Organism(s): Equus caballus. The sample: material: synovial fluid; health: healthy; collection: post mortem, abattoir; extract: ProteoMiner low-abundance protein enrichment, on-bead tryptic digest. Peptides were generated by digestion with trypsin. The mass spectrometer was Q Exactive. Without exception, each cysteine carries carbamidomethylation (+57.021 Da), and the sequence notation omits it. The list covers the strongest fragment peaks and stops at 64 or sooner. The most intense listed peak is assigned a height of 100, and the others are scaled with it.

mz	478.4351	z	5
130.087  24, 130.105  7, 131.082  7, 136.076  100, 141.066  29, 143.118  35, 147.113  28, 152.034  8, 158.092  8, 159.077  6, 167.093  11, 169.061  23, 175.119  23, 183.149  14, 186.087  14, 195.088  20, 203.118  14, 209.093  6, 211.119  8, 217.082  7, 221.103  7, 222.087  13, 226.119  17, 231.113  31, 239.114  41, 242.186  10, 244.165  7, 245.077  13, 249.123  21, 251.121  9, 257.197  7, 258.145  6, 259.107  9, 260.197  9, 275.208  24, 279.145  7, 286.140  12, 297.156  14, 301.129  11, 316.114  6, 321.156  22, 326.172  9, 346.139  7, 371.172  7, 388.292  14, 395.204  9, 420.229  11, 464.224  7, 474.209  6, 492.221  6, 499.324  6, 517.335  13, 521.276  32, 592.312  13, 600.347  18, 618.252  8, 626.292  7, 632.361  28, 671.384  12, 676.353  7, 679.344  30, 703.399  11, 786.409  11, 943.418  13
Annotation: 136.08 = imm. Y, 147.11 = y1, 632.36 = y5, 275.21 = y2, 130.09 = y1-NH3, 169.06 = b2-NH3, 186.09 = b2, 388.29 = y3, 517.34 = y4, 703.40 = y6, 326.17 = internal PID, 395.20 = y10^3, 158.09 = a2, 626.29 = internal PIDYH, 257.20 = y2-H2O, 258.15 = internal GVT, 499.32 = y4-H2O, 316.11 = internal ADE
Rank 1: ANGVTHPIDYHTTDYADEIKK
Probability correct: 90%
Mods: none | Monoisotopic mass: 2387.1394 Da | Mass error: -0.1 ppm | Explained intensity: 35% | Backbone bonds with an ion: 8 of 20 | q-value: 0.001 | Precursor neutral mass: 2387.139 Da